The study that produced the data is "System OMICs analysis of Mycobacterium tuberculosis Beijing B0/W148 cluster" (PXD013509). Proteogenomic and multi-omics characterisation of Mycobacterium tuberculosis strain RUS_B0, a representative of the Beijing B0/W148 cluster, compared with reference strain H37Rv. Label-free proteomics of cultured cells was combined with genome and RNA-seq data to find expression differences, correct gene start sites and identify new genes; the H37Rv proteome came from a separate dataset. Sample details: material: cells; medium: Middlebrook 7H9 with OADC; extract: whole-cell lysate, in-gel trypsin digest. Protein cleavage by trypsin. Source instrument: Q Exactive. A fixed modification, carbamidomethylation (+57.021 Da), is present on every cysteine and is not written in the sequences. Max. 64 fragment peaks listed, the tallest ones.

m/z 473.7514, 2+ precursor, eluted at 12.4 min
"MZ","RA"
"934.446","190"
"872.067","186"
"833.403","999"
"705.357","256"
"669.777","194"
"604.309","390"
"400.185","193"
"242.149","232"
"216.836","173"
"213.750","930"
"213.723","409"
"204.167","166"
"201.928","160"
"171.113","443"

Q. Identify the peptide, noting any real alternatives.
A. IGATTEAQR [high, 99%]

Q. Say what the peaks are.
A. 171.113: b(2)+, 242.149: b(3)+, 604.309: y(5)+, 705.357: y(6)+, 833.403: y(8)+

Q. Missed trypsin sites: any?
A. No site was missed.

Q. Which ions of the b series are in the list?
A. b2 and b3.

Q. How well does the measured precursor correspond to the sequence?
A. The calculated m/z is 473.7513, so the error is +0.3 ppm.

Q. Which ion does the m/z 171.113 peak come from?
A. The ion b(2)+ accounts for m/z 171.113: the first 2 residues (IG), charge 1+.